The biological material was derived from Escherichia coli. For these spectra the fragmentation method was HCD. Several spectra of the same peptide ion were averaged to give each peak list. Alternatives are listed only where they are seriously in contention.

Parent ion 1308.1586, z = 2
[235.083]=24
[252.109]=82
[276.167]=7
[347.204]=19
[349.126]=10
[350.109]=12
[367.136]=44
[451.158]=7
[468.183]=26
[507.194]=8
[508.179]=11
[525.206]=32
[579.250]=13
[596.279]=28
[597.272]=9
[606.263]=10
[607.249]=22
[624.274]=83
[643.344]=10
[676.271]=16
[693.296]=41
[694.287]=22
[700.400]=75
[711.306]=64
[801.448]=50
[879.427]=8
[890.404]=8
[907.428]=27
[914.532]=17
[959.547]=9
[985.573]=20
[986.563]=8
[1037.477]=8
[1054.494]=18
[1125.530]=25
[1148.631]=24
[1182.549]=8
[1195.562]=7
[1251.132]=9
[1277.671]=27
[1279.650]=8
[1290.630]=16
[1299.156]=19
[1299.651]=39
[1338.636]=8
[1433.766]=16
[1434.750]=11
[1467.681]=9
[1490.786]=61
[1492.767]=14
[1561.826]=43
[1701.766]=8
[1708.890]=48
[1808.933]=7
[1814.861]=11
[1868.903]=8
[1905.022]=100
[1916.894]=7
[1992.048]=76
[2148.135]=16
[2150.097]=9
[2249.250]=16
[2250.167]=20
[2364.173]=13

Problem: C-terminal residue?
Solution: Arginine, i.e. R.

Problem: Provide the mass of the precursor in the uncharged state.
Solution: 2614.303 Da. Working: subtract the proton mass 1.00728 from the m/z, then multiply by 2.

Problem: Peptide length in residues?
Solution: A total of 25 residues.

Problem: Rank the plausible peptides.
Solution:
  NHDTGVSPVFAGGVEYAITPE(me)IATR (very strong)

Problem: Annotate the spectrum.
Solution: {"b2-NH3": 235.083, "b2": 252.109, "y2": 276.167, "y3": 347.204, "b3-H2O": 349.126, "b3-NH3": 350.109, "b3": 367.136, "b4-NH3": 451.158, "b4": 468.183, "b5-H2O": 507.194, "b5-NH3": 508.179, "b5": 525.206, "a6": 596.279, "a6 13C": 597.272, "b6-H2O": 606.263, "b6-NH3": 607.249, "b6": 624.274, "b7-H2O": 693.296, "y6": 700.400, "b7": 711.306, "y7": 801.448, "a9": 879.427, "b9-NH3": 890.404, "b9": 907.428, "y8": 914.532, "y9": 985.573, "y9 13C": 986.563, "b10-NH3": 1037.477, "b10": 1054.494, "b11": 1125.530, "y10": 1148.631, "b12": 1182.549, "y24 2+": 1251.132, "y11": 1277.671, "precursor-H2O 2+": 1299.156, "precursor-NH3 2+": 1299.651, "b14": 1338.636, "y13": 1433.766, "y13 13C": 1434.750, "b15": 1467.681, "y14": 1490.786, "y15": 1561.826, "y16": 1708.890, "b18": 1814.861, "y18": 1905.022, "y19": 1992.048, "y21": 2148.135}

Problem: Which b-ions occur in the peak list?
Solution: b2, b3, b4, b5, b6, b7, b9, b10, b11, b12, b14, b15 and b18.

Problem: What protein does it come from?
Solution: Outer membrane protein A (ompA, P0A910), residues 135 to 159.